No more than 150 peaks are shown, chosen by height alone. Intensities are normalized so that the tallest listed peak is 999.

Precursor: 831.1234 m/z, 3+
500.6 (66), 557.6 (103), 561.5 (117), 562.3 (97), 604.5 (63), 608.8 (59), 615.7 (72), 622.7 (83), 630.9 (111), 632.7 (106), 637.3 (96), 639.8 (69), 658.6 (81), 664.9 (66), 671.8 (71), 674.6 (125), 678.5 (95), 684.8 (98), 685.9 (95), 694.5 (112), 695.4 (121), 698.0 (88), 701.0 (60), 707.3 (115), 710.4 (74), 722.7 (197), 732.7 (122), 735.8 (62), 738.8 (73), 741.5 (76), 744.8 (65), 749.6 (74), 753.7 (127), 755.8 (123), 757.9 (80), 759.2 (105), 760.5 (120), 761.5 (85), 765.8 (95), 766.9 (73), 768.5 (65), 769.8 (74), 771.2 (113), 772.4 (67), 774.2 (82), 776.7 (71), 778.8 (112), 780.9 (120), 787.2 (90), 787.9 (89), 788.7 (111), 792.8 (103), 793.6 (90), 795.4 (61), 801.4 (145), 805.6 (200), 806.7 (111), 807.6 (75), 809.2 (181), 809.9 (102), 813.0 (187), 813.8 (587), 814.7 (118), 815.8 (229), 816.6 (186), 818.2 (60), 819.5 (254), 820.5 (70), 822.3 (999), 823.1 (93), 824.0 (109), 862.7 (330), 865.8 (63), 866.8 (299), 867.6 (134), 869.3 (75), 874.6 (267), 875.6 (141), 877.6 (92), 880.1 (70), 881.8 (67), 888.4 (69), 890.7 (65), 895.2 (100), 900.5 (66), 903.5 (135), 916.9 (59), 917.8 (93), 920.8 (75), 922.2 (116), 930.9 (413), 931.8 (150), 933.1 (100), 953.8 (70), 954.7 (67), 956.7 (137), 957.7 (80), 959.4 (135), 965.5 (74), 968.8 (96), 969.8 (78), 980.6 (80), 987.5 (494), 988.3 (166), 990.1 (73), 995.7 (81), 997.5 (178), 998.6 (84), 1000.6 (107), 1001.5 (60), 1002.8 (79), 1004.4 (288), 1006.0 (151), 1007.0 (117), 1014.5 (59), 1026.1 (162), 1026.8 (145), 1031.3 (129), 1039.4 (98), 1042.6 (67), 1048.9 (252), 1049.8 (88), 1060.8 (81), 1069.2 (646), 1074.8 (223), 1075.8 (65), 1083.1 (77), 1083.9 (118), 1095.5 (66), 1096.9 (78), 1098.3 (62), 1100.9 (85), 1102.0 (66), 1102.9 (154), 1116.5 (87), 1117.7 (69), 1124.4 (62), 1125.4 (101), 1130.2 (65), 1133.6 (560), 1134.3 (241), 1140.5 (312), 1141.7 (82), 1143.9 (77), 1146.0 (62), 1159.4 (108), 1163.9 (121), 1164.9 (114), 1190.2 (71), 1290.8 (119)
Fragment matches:
y4	500.6
y5	557.6
y6	658.6
y12^2	674.6
b7	694.5
b14^2	722.7
y7	805.6
y7+i	806.7
b15^2	815.8
y8	862.7
b17^2	917.8
b21^2	1102.9
y21^2	1140.5
b22^2	1159.4
y10	1163.9
Match: LVDIGPVHGQQALDWGFTGVLLR - 98%
Modifications: none
Calculated mass: 2490.3383 Da
Precursor mass error: +4.0 ppm
Share of listed intensity explained: 12%
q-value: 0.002
From protein: NADH dehydrogenase [ubiquinone] iron-sulfur protein 2 (nad7, F2YI96)
Residues: 206-228
Residues the ladder does not order: L1-V2, D3-V7, H8-Q11, A12-L13, V20-L21

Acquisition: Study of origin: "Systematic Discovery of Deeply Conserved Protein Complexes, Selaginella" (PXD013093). The origin of the sample is Selaginella moellendorffii. Sample conditions: run type: fraction series; material: green tissue; extract: native protein extract, size exclusion chromatography; fraction: SEC fraction 12. Proteins were subjected to digestion with trypsin. Acquired on Orbitrap Fusion Lumos. Expect fragment mass errors of up to 0.5 m/z.